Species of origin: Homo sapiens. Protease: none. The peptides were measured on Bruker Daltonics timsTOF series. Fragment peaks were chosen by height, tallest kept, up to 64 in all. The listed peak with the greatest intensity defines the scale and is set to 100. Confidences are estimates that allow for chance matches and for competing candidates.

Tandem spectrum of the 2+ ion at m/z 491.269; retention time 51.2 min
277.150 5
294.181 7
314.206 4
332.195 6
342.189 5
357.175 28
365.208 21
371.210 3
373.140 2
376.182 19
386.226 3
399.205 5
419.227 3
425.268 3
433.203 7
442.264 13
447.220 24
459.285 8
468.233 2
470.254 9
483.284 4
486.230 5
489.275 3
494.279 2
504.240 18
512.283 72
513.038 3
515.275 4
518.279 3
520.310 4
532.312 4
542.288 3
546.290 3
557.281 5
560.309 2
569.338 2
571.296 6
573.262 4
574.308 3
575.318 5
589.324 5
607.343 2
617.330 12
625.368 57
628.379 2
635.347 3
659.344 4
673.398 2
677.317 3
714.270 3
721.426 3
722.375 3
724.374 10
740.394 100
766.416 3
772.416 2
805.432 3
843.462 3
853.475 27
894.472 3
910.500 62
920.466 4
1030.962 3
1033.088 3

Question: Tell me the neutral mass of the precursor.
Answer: 980.523 Da [(m/z − 1.00728) × 2].

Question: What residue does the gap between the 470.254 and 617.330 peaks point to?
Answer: The gap comes to 147.076. The residue that fits is phenylalanine (F), residue mass 147.068.

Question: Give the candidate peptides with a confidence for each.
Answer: AGLDIFAKF
Reliability: secure

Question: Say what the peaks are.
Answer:
- 277.15: y2-17
- 294.18: y2
- 332.20: internal IFA
- 357.18: b4
- 376.18: internal DIF
- 442.26: a5
- 447.22: internal DIFA
- 470.25: b5
- 489.28: internal LDIF
- 494.28: y4-18
- 512.28: y4
- 589.32: a6
- 617.33: b6
- 625.37: y5
- 722.38: y6-18
- 740.39: y6
- 853.48: y7
- 910.50: y8